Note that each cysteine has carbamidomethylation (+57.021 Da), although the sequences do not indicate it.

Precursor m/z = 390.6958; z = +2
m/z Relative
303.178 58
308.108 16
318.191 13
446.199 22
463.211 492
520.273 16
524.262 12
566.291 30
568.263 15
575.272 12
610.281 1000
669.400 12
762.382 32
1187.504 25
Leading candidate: GLFCAGR (firm, 98%)
Modified residues: only the fixed ones | Calculated mass: 779.3748 Da | Mass error: +2.8 ppm | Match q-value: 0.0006 | Observed mass: 779.377 Da
Fragment matches:
mz,ion
610.281,y5+
463.211,y4+
303.178,y3+
308.108,internal FC

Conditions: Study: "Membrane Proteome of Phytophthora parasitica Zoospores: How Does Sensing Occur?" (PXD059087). Sample species: Phytophthora nicotianae. Experimental condition: material: zoospore flagella membrane fraction; time: zoospore stage; medium: V8 liquid medium, then 2% water agar for 7 days, zoospores released in water; extract: membrane-enriched (Mem-PER), SDS-PAGE gel band in-gel tryptic digest. Protein cleavage by trypsin. Instrument used: timsTOF Pro.